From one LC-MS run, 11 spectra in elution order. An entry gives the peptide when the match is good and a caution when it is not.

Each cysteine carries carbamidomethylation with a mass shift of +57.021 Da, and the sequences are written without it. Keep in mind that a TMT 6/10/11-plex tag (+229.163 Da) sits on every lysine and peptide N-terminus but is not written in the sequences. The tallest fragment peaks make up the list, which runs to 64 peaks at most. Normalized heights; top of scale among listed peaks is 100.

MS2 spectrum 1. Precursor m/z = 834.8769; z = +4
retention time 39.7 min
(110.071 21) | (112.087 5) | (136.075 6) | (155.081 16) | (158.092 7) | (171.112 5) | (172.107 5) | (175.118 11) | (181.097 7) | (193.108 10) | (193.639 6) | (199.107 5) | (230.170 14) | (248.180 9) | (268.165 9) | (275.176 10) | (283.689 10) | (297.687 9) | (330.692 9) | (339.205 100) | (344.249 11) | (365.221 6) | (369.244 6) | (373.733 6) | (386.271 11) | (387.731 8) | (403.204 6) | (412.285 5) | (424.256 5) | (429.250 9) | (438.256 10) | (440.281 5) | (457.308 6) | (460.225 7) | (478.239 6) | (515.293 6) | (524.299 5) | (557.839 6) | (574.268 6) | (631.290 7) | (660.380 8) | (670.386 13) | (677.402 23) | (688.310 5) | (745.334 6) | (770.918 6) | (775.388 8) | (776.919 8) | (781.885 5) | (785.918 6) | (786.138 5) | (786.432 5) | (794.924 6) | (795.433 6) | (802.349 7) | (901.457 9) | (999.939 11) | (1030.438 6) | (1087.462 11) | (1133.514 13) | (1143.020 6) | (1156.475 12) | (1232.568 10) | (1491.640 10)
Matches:
1) RAHT(+79.97)PTPGIYMGRPTHS(+79.97)GGGGGGGGGGGGGGGGR (favoured)
2) RAHT(+79.97)PTPGIYMGRPT(+79.97)HSGGGGGGGGGGGGGGGGR (outside chance)
Positional isomers that this scan does not fully resolve.
Protein match: Transformer-2 protein homolog alpha (TRA2A, Q13595); Position in protein: 199-232
Marked peaks for the first candidate: 110.071 [immonium H], 112.087 [immonium R-NH3], 136.075 [immonium Y], 155.081 [internal-PG], 158.092 [y1-NH3], 171.112 [internal-GI], 175.118 [y1], 181.097 [internal-PT-H2O], 193.639 [b1^2], 199.107 [internal-PT], 230.170 [cleaved tag], 268.165 [internal-PGI], 297.687 [b3^2], 339.205 [b4-H3PO4^2], 386.271 [b1], 387.731 [b5-H3PO4^2], 403.204 [y5], 438.256 [b6-H3PO4^2], 440.281 [b2-NH3], 457.308 [b2], 460.225 [y6], 478.239 [b6-H2O^2], 515.293 [b8-H3PO4^2], 574.268 [y8], 631.290 [y9], 677.402 [b4-H3PO4], 688.310 [y10], 745.334 [y11], 775.388 [b4], 802.349 [y12], 999.939 [y25-H3PO4^2], 1030.438 [y16], 1087.462 [y17], 1133.514 [y28-H3PO4^2], 1156.475 [y18-H3PO4], 1232.568 [y30-H3PO4^2], 1491.640 [y21-H3PO4]

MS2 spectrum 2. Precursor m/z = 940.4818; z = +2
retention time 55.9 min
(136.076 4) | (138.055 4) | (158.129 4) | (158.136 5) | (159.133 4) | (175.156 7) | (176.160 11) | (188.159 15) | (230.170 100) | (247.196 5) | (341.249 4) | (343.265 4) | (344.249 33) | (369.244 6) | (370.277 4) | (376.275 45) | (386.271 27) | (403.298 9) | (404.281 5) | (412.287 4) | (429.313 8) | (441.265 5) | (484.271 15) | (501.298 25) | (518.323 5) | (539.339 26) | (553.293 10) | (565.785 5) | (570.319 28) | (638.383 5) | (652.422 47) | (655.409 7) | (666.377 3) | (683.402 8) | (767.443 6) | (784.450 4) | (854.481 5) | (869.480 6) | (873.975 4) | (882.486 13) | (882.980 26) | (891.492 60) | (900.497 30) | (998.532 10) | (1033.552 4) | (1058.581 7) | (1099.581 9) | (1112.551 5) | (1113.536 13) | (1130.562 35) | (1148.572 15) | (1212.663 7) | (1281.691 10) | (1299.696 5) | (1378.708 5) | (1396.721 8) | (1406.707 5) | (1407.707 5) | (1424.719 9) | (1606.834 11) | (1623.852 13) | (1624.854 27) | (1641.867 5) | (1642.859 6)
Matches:
1) RDS(+79.97)LTGSSDLYK (secure)
Theoretical neutral mass: 1878.9494 Da; Bond coverage: 10 of 11; Protein match: Pumilio homolog 1 (PUM1, Q14671); Position in protein: 707-718; Order not shown by the fragments: G6-S7
Marked peaks: 136.076 [immonium Y], 230.170 [cleaved tag], 376.275 [y1], 386.271 [b1], 484.271 [b2-NH3], 501.298 [b2], 539.339 [y2], 565.785 [b9-H3PO4^2], 570.319 [b3-H3PO4], 652.422 [y3], 683.402 [b4-H3PO4], 767.443 [y4], 784.450 [b5-H3PO4], 854.481 [y5], 891.492 [p-H3PO4^2], 998.532 [y7], 1099.581 [y8], 1130.562 [b9-H3PO4], 1212.663 [y9], 1281.691 [y10-H3PO4], 1396.721 [y11-H3PO4], 1406.707 [b11-H3PO4], 1407.707 [b11-H3PO4 iso1]

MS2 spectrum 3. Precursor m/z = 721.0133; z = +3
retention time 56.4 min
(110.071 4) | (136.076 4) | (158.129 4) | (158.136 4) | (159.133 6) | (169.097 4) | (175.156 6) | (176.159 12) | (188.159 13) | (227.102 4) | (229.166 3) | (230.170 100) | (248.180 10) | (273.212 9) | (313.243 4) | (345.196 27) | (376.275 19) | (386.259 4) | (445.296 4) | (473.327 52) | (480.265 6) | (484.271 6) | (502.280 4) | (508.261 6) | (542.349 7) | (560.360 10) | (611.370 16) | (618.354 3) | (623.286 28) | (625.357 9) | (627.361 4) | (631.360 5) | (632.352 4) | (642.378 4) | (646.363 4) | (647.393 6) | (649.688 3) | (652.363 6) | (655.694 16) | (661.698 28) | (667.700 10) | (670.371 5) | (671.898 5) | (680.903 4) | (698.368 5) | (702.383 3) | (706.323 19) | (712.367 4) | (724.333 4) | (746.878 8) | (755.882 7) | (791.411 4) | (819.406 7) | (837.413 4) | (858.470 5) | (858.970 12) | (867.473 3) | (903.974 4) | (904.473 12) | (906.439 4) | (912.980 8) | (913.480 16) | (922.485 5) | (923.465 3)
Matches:
1) DYDTLS(+79.97)KCS(+79.97)PK (probable)
Theoretical neutral mass: 2160.0184 Da; Bond coverage: 7 of 10; Protein match: BAR/IMD domain-containing adapter protein 2-like 1 (BAIAP2L1, Q9UHR4); Position in protein: 273-283; Order not shown by the fragments: S6-S9
Marked peaks: 136.076 [immonium Y], 230.170 [cleaved tag], 345.196 [b1], 376.275 [y1], 473.327 [y2], 480.265 [a2], 508.261 [b2], 542.349 [y3-H3PO4], 623.286 [b3], 632.352 [b7-H3PO4^2], 702.383 [y4-H3PO4], 706.323 [b4-H2O], 712.367 [b8-H3PO4^2], 724.333 [b4], 819.406 [b5-H2O], 837.413 [b5], 906.439 [b6-H3PO4]

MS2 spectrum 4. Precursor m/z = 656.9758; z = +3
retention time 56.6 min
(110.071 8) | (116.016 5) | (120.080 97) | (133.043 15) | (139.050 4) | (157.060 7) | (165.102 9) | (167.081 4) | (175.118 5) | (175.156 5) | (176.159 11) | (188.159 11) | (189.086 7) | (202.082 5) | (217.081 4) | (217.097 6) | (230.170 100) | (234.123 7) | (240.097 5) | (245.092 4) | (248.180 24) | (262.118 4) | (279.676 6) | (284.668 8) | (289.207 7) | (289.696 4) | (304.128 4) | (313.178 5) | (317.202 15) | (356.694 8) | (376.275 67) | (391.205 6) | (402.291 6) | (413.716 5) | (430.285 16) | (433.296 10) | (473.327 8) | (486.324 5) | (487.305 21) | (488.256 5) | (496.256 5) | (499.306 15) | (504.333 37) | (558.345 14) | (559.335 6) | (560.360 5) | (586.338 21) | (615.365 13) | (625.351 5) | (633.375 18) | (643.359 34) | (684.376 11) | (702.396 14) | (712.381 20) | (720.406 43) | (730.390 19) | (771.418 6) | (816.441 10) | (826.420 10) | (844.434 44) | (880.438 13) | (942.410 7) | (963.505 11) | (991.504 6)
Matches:
1) SLS(+79.97)SGSNFCSEQK (favoured)
2) SLSS(+79.97)GSNFCSEQK (outside chance)
3) SLSSGS(+79.97)NFCSEQK (outside chance)
Positional isomers that this scan does not fully resolve.
Protein match: Methyl-CpG-binding domain protein 4 (MBD4, O95243); Position in protein: 316-328
Marked peaks for the first candidate: 120.080 [immonium F], 133.043 [immonium C(cam)], 189.086 [internal-SE-CO], 202.082 [internal-SN], 217.081 [internal-SE], 230.170 [cleaved tag], 234.123 [internal-NF-CO], 262.118 [internal-NF], 289.207 [a1], 317.202 [b1], 376.275 [y1], 402.291 [a2], 430.285 [b2], 486.324 [y2-H2O], 487.305 [y2-NH3], 499.306 [b3-H3PO4], 504.333 [y2], 586.338 [b4-H3PO4], 615.365 [y3-H2O], 633.375 [y3], 643.359 [b5-H3PO4], 702.396 [y4-H2O], 720.406 [y4], 730.390 [b6-H3PO4], 844.434 [b7-H3PO4], 880.438 [y5], 942.410 [b7], 991.504 [b8-H3PO4]

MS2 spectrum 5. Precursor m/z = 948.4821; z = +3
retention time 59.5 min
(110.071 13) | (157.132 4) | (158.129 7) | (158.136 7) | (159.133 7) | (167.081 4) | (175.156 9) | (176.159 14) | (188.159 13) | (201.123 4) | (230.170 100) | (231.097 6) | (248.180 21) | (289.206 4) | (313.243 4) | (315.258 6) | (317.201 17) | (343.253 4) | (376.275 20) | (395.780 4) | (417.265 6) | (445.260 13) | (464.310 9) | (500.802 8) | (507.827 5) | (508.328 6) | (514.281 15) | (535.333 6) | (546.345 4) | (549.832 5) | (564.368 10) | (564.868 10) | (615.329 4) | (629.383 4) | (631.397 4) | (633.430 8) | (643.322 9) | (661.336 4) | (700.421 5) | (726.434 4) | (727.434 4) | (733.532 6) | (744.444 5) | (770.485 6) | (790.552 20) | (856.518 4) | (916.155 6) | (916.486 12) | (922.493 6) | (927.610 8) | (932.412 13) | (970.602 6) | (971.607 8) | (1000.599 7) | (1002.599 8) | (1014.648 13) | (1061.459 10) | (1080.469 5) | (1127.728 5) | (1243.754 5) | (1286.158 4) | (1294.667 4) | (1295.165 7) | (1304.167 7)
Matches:
1) SQSES(+79.97)SDEVTELDLSHGKK (uncertain)
2) SQSESS(+79.97)DEVTELDLSHGKK (outside chance)
3) SQS(+79.97)ESSDEVTELDLSHGKK (outside chance)
Positional isomers that this scan does not fully resolve.
Protein match: C2 domain-containing protein 5 (C2CD5, Q86YS7); Position in protein: 657-675
Marked peaks for the first candidate: 110.071 [immonium H], 230.170 [cleaved tag], 289.206 [a1], 317.201 [b1], 376.275 [y1], 395.780 [y3^2], 417.265 [a2], 445.260 [b2], 464.310 [y4^2], 507.827 [y5^2], 508.328 [y5^2 iso1], 514.281 [b3-H2O], 564.368 [y6^2], 564.868 [y6^2 iso1], 643.322 [b4-H2O], 661.336 [b4], 733.532 [y2], 790.552 [y3], 927.610 [y4], 932.412 [b7-H3PO4], 1014.648 [y5], 1061.459 [b8-H3PO4], 1127.728 [y6]

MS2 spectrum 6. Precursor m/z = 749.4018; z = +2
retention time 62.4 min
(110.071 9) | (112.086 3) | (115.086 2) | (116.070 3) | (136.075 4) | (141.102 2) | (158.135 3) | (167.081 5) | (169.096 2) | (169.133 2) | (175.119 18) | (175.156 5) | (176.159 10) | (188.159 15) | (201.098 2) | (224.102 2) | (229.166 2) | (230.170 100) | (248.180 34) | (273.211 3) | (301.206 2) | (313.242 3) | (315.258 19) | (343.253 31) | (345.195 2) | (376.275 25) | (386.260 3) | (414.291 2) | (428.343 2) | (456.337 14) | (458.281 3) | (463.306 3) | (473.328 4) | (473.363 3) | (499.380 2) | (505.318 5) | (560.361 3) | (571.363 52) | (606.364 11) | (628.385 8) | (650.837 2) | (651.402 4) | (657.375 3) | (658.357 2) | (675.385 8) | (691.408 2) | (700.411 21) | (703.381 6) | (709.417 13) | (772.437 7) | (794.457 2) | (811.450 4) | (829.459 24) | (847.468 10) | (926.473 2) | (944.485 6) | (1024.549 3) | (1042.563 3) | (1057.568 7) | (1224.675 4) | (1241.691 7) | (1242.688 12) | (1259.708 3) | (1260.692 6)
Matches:
1) LLDGPS(+79.97)TEK (secure)
Theoretical neutral mass: 1496.7893 Da; Bond coverage: 7 of 8; Protein match: Transcription elongation factor A protein 1 (TCEA1, P23193); Position in protein: 76-84; Order not shown by the fragments: P5-S6
Marked peaks: 230.170 [cleaved tag], 315.258 [a1], 343.253 [b1], 376.275 [y1], 428.343 [a2], 456.337 [b2], 505.318 [y2], 571.363 [b3], 606.364 [y3], 628.385 [b4], 675.385 [y4-H3PO4], 700.411 [p-H3PO4^2], 772.437 [y5-H3PO4], 794.457 [b6-H3PO4], 829.459 [y6-H3PO4], 944.485 [y7-H3PO4], 1024.549 [b8-H3PO4], 1057.568 [y8-H3PO4]

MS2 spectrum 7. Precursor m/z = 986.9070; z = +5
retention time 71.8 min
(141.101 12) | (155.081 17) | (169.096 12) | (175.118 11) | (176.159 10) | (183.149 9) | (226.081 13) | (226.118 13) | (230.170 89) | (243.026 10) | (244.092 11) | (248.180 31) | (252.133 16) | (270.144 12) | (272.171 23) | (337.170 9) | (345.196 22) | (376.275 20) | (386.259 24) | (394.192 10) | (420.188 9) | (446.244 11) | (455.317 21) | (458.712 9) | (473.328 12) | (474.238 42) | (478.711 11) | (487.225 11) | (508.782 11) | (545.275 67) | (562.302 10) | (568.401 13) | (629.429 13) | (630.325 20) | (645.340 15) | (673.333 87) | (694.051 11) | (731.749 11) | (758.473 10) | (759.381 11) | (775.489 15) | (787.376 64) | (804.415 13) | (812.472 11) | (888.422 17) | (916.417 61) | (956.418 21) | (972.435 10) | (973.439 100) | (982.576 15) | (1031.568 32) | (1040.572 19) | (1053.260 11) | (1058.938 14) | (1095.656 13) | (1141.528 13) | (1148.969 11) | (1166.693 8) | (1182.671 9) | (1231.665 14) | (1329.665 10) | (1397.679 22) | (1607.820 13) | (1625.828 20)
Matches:
1) DEAQNEGPATESEAPLKEDGLLPKPLSS(+79.97)GGEEEEKPR (uncertain)
2) DEAQNEGPATESEAPLKEDGLLPKPLS(+79.97)SGGEEEEKPR (outside chance)
Positional isomers that this scan does not fully resolve.
Protein match: Cell cycle and apoptosis regulator protein 2 (CCAR2, Q8N163); Position in protein: 600-636
Marked peaks for the first candidate: 141.101 [internal-PA-CO], 155.081 [internal-GP], 169.096 [internal-PA], 175.118 [y1], 226.081 [internal-NE-H2O], 226.118 [internal-GPA], 230.170 [cleaved tag], 244.092 [internal-NE], 252.133 [internal-PAT-H2O], 270.144 [internal-PAT], 272.171 [y2], 345.196 [b1], 446.244 [a2], 455.317 [internal-PK], 474.238 [b2], 508.782 [y6^2], 545.275 [b3], 568.401 [internal-PLK], 629.429 [y3], 630.325 [y9^2], 645.340 [a4], 673.333 [b4], 758.473 [y4], 759.381 [a5], 787.376 [b5], 812.472 [internal-PLKED], 888.422 [a6], 916.417 [b6], 956.418 [b7-NH3], 973.439 [b7], 1040.572 [y15-H3PO4^2], 1141.528 [b9], 1625.828 [y13-H3PO4]

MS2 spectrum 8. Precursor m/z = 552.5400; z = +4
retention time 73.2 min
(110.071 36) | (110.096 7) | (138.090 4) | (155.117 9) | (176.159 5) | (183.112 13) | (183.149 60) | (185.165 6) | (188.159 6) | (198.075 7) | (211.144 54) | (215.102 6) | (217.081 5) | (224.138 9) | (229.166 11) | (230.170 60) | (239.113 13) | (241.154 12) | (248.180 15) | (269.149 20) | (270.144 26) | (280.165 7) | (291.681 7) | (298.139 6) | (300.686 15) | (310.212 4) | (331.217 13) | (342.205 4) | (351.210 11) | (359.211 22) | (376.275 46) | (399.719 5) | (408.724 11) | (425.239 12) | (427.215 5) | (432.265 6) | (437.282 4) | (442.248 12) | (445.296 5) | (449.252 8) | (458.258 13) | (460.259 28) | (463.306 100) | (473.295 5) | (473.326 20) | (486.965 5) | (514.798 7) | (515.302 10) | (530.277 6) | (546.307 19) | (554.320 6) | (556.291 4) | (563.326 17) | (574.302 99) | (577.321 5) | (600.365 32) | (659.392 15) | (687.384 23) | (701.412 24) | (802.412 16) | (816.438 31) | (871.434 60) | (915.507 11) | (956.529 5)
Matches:
1) ETNLDS(+79.97)LPLVDTHSK (secure)
Theoretical neutral mass: 2206.1288 Da; Bond coverage: 13 of 14; Protein match: Vimentin (VIM, P08670); Position in protein: 425-439; Order not shown by the fragments: S6-L7
Marked peaks: 110.071 [immonium H], 183.149 [internal-LP-CO], 211.144 [internal-LP], 215.102 [internal-VD], 217.081 [internal-DT], 230.170 [cleaved tag], 239.113 [internal-TH], 291.681 [y3-H2O^2], 300.686 [y3^2], 310.212 [internal-PLV], 331.217 [a1], 342.205 [y4-H2O^2], 351.210 [y4^2], 359.211 [b1], 376.275 [y1], 399.719 [y5-H2O^2], 408.724 [y5^2], 425.239 [internal-PLVD], 432.265 [a2], 442.248 [b2-H2O], 445.296 [y2-H2O], 449.252 [y6-H2O^2], 458.258 [y6^2], 460.259 [b2], 463.306 [y2], 514.798 [y7^2], 546.307 [a3], 554.320 [y8-H2O^2], 556.291 [b3-H2O], 563.326 [y8^2], 574.302 [b3], 600.365 [y3], 659.392 [a4], 687.384 [b4], 701.412 [y4], 802.412 [b5], 816.438 [y5], 871.434 [b6-H3PO4], 915.507 [y6]

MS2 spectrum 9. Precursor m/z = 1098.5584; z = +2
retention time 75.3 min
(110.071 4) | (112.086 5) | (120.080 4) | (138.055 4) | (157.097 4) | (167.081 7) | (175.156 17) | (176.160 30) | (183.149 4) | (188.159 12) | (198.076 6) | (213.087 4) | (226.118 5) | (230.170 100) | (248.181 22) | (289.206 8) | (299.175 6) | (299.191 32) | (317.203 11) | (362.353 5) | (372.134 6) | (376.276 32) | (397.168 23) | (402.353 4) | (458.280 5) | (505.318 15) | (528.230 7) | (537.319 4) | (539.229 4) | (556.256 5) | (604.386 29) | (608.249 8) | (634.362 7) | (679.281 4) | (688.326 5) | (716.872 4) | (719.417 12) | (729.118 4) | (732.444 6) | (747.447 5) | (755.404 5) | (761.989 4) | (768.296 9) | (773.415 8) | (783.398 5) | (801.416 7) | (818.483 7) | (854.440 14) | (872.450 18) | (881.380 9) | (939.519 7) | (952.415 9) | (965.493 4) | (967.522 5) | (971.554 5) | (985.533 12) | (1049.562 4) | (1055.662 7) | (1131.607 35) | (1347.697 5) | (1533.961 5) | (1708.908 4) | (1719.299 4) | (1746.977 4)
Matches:
1) S(+79.97)PCNLAIPSEVDVEK (secure)
Theoretical neutral mass: 2195.0951 Da; Bond coverage: 10 of 14; Protein match: Transcription factor SPT20 homolog (SUPT20H, Q8NEM7); Position in protein: 296-310; Order not shown by the fragments: P2-N4, P8-E10
Marked peaks: 230.170 [cleaved tag], 372.134 [internal-PCN], 376.276 [y1], 397.168 [b1], 505.318 [y2], 528.230 [internal-PSEVD], 556.256 [internal-PCNLA], 604.386 [y3], 719.417 [y4], 768.296 [b4], 783.398 [b5-H3PO4], 818.483 [y5], 854.440 [b6-H3PO4], 881.380 [b5], 952.415 [b6], 967.522 [b7-H3PO4], 1049.562 [p-H3PO4^2], 1131.607 [y8]

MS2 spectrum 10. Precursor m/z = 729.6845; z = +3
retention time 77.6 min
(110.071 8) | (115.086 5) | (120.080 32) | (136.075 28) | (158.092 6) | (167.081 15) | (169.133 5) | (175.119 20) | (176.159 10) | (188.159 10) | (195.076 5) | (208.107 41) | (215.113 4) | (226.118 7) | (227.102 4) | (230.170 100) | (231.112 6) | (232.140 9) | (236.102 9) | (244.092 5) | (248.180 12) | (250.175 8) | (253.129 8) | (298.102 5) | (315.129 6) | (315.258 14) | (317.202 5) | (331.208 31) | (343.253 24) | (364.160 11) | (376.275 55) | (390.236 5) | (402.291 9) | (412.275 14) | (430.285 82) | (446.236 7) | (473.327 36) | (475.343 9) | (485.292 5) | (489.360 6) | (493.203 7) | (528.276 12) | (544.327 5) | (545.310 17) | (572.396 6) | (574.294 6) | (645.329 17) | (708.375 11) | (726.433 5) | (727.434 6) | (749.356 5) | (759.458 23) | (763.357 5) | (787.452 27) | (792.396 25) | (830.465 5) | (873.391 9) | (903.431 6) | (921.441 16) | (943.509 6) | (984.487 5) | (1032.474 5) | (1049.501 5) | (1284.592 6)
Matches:
1) LSPPYSS(+79.97)PQEFAQDVGR (favoured)
2) LSPPYS(+79.97)SPQEFAQDVGR (outside chance)
Positional isomers that this scan does not fully resolve.
Protein match: Transcription intermediary factor 1-beta (TRIM28, Q13263); Position in protein: 751-767
Marked peaks for the first candidate: 120.080 [immonium F], 136.075 [immonium Y], 158.092 [y1-NH3], 175.119 [y1], 215.113 [y2-NH3], 226.118 [internal-PQ], 230.170 [cleaved tag], 232.140 [y2], 244.092 [internal-QD], 315.129 [internal-AQD], 315.258 [a1], 331.208 [y3], 343.253 [b1], 402.291 [a2], 412.275 [b2-H2O], 430.285 [b2], 446.236 [y4], 574.294 [y5], 645.329 [y6], 759.458 [a5], 787.452 [b5], 792.396 [y7], 903.431 [y8-H2O], 921.441 [y8], 943.509 [b7-H3PO4], 1032.474 [y9-NH3], 1049.501 [y9]

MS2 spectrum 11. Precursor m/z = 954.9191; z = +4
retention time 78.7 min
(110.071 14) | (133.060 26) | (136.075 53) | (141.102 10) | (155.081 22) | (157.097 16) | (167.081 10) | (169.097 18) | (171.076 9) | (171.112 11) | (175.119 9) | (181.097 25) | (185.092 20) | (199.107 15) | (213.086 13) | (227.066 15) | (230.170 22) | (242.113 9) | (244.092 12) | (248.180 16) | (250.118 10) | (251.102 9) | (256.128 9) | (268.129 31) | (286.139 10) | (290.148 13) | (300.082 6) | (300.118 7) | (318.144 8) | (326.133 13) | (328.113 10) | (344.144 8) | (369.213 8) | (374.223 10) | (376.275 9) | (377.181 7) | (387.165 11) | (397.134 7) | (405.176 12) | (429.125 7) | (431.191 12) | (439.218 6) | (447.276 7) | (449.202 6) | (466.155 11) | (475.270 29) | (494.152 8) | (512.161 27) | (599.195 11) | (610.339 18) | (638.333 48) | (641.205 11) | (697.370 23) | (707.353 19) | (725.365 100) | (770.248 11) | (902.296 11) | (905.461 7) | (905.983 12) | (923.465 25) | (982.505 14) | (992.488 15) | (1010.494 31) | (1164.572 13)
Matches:
1) GSTYSPTSPGYSPTSPTYSLTSPAIS(+79.97)PDDSDEEN (outside chance)
2) GSTYSPTSPGYSPTSPTYSLTSPAISPDDS(+79.97)DEEN (outside chance)
3) GSTYSPTSPGYS(+79.97)PTSPTYSLTSPAISPDDSDEEN (outside chance)
4) GSTYSPTSPGYSPTS(+79.97)PTYSLTSPAISPDDSDEEN (outside chance)
Positional isomers that this scan does not fully resolve.
Marked peaks for the first candidate: 133.060 [y1], 136.075 [immonium Y], 230.170 [cleaved tag], 242.113 [internal-SPG], 244.092 [y2-H2O], 256.128 [internal-SPA], 268.129 [internal-SPT-H2O], 286.139 [internal-SPT], 318.144 [internal-PGY], 328.113 [internal-PDD], 369.213 [internal-SPAI], 374.223 [b2], 405.176 [internal-SPGY], 447.276 [a3], 449.202 [internal-TYSP], 475.270 [b3], 610.339 [a4], 638.333 [b4], 697.370 [a5], 707.353 [b5-H2O], 725.365 [b5], 902.296 [y8-H2O], 905.461 [b7-H2O], 923.465 [b7], 982.505 [a8], 992.488 [b8-H2O], 1010.494 [b8], 1164.572 [b10]

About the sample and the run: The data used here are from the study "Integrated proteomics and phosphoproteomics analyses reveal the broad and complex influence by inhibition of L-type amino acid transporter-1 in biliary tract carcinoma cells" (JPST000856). The sample analysed here came from Homo sapiens. Digestion of the proteins employed trypsin. Source instrument: Q Exactive.